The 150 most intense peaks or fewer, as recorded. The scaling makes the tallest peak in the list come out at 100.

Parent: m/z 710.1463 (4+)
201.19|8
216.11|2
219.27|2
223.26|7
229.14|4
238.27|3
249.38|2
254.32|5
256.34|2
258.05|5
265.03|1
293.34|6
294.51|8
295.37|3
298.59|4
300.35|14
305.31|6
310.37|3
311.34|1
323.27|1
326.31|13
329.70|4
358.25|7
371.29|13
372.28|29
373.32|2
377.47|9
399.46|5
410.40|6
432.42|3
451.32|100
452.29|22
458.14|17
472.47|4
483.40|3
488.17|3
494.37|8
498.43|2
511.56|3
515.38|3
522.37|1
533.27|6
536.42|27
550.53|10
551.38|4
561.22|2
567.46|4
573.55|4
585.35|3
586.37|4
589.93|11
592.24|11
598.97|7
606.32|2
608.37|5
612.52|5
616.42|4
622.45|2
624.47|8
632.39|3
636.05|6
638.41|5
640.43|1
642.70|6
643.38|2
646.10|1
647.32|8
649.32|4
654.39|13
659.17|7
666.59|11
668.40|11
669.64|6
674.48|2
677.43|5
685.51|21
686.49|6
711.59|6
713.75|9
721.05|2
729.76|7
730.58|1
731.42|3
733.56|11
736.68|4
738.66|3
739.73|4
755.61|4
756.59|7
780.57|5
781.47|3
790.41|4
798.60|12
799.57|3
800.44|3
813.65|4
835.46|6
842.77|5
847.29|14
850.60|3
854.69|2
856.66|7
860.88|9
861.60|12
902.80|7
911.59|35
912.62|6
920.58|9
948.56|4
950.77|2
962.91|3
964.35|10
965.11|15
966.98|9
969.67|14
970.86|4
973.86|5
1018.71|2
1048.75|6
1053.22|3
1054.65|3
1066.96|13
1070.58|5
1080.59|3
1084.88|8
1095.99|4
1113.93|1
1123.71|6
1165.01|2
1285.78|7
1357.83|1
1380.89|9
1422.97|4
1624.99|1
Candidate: (+42.01)-ADAASQVLLGSGLTILSQPLM(+15.99)YVK(+304.21)
Estimated probability: 0.99
Competing matches: -
Mods: acetylation on the N-terminus, oxidation on M21 and an iTRAQ 8-plex tag on K24 | Theoretical neutral mass: 2836.5563 Da | Bond coverage: 13 of 23 | Precursor neutral mass: 2836.556 Da | Stretches of unproven order: A1-D2, G10-L16, S17-L20
Fragment matches:
y1 +K(+304.21): 451.32
y2 +V: 550.53
y3 +Y: 713.75
y4 +M(+15.99): 860.88
y8: 1285.78
y15^2: 964.35
b2 +(+42.01)-AD: 229.14
b3 +A: 300.35
b4 +A: 371.29
b5 +S: 458.14
b6 +Q: 586.37
b7 +V: 685.51
b8 +L: 798.60
b9 +L: 911.59
y9-18: 1380.89
b7-17: 668.40
a2: 201.19
y1 M+1: 452.29
y2 M+1: 551.38
b7 M+1: 686.49
b8 M+1: 799.57
b9 M+1: 912.62

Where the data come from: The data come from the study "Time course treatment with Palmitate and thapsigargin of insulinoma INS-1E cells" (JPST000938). Organism: Rattus rattus. The sample: material: INS-1E insulinoma cells; strain: INS-1E. enzyme=trypsin. Acquired on LTQ Orbitrap Velos with CID. Low-resolution MS/MS; allow 0.5 m/z on fragment masses.